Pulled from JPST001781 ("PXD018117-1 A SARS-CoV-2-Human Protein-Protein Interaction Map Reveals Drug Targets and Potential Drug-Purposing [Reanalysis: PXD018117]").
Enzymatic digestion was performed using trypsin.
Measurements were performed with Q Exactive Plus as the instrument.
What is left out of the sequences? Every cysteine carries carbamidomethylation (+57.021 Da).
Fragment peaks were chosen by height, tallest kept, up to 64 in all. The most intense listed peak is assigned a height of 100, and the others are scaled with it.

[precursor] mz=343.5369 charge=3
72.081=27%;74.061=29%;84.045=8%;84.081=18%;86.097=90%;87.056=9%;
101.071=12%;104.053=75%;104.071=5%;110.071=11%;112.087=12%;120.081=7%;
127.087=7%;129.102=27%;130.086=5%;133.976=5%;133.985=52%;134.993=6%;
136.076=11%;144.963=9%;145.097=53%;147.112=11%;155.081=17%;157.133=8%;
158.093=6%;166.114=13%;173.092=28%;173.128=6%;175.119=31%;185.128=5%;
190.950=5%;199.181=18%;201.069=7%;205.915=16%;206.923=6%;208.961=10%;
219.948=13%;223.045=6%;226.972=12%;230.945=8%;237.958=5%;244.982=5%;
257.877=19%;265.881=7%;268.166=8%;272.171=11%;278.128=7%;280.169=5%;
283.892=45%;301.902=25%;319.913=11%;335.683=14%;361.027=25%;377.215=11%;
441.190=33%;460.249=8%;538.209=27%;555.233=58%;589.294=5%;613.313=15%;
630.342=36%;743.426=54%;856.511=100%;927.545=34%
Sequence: TALLGGGQRR
Match confidence: secure, 99%
Mods: none
Calculated monoisotopic mass: 1027.5887 Da
Error: +0.2 ppm
Explained intensity: 44%
Order not shown by the fragments: G5-Q8
Marked peaks:
74.06	a1
84.05	immonium Q-NH3
86.10	immonium L/I
101.07	immonium Q
112.09	immonium R-NH3
145.10	a2
155.08	b2-H2O
157.13	internal AL-CO
158.09	y1-NH3
166.11	y2^2+
173.09	b2
175.12	y1
185.13	internal AL
268.17	b3-H2O
613.31	y6-NH3
630.34	y6
743.43	y7
856.51	y8
927.55	y9